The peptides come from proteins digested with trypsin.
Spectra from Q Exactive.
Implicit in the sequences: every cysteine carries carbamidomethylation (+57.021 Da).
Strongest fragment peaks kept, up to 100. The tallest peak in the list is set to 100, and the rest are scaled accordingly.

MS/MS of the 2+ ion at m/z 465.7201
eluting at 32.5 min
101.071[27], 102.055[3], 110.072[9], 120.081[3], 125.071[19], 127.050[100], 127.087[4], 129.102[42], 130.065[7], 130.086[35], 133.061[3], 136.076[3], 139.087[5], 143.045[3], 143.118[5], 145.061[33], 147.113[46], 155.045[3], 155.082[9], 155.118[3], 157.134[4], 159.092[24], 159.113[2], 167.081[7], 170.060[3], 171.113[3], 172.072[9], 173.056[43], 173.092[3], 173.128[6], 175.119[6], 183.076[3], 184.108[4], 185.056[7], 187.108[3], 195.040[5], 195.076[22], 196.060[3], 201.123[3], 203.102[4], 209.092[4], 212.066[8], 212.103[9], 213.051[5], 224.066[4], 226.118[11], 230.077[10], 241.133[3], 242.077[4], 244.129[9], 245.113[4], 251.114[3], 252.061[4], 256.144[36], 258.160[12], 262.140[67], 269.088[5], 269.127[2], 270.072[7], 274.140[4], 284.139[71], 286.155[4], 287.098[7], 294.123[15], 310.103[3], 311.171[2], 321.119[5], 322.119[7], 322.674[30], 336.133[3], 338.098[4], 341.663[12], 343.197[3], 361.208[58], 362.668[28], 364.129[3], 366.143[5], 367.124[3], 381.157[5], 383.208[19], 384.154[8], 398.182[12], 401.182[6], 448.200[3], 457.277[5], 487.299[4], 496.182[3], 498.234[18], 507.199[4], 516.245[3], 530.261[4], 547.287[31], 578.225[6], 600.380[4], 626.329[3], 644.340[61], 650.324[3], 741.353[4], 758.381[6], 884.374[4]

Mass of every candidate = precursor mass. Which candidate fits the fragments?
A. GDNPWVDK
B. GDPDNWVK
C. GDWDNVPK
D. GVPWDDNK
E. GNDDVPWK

A, GDNPWVDK. b and y ions matched in the spectrum: 10 for A, 3 for B, 4 for C, 1 for D and 5 for E.

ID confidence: very high
Ions assigned: 284.139 -> internal-PW, 262.140 -> y2+, 644.340 -> y5+, 361.208 -> y3+, 147.113 -> y1+, 173.056 -> b2+, 129.102 -> y1-H2O+, 256.144 -> internal-PW-CO, 130.086 -> y1-NH3+, 145.061 -> a2+, 547.287 -> y4+, 322.674 -> y5++, 159.092 -> imm. W, 383.208 -> internal-PWV, 498.234 -> internal-PWVD, 398.182 -> internal-NPW, 258.160 -> internal-WV-CO, 230.077 -> internal-DN, 212.103 -> internal-NP, 244.129 -> y2-H2O+, 384.154 -> b4+, 270.072 -> b3-NH3+, 287.098 -> b3+, 758.381 -> y6+, 401.182 -> internal-WVD, 366.143 -> b4-H2O+, 269.088 -> b3-H2O+, 530.261 -> y4-NH3+, 245.113 -> y2-NH3+, 184.108 -> internal-NP-CO, 286.155 -> internal-WV, 741.353 -> y6-NH3+, 343.197 -> y3-H2O+, 367.124 -> b4-NH3+, 155.045 -> b2-H2O+, 626.329 -> y5-H2O+